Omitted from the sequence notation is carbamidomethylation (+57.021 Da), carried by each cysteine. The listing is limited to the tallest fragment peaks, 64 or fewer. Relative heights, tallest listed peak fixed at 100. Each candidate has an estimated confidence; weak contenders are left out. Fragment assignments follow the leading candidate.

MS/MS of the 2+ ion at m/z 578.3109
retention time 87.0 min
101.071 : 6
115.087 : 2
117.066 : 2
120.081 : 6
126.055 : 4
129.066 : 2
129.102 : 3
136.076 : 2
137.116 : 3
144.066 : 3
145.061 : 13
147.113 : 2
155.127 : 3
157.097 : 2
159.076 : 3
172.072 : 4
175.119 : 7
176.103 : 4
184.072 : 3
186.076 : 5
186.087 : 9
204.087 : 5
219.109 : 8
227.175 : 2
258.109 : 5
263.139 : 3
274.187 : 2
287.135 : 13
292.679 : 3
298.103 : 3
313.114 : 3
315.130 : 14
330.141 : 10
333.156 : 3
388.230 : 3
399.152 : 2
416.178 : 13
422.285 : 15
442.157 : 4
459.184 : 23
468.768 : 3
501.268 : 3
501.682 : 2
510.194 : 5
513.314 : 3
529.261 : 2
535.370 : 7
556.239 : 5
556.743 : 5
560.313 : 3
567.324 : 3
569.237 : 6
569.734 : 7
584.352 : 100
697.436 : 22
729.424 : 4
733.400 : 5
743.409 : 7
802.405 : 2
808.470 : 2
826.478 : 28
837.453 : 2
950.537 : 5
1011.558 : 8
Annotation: imm. Q 101.07 | a1 117.07 | b1 145.06 | y1 175.12 | b2-H2O 184.07 | int. GQ 186.09 | int. QE 258.11 | y2 274.19 | y5++ 292.68 | b3-NH3 313.11 | int. GQE 315.13 | b3 330.14 | y3 388.23 | b4-NH3 442.16 | b4 459.18 | y8-H2O++ 468.77 | y5-NH3 567.32 | y5 584.35 | y6 697.44 | y7-H2O 808.47 | y7 826.48 | y9 1011.56
Top hit: [Carbamyl]-TGQEIPVNVR
ID confidence: 0.99
Mods: carbamylation on the N-terminus
Calculated monoisotopic mass: 1154.6044 Da
Protein: Cytosolic non-specific dipeptidase (CNDP2, Q96KP4)
Residues: 150-159
Protein's organism: Homo sapiens

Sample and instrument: Sample: Homo sapiens. Sample details: material: cells; strain: 143B.TK- and its rho0 derivative (mixed); method: SILAC labelling, Q Exactive; silac mix: rho0 cells versus parental 143B.TK- cells. The protein sample was treated with trypsin for digestion. Fragment ions were generated by HCD.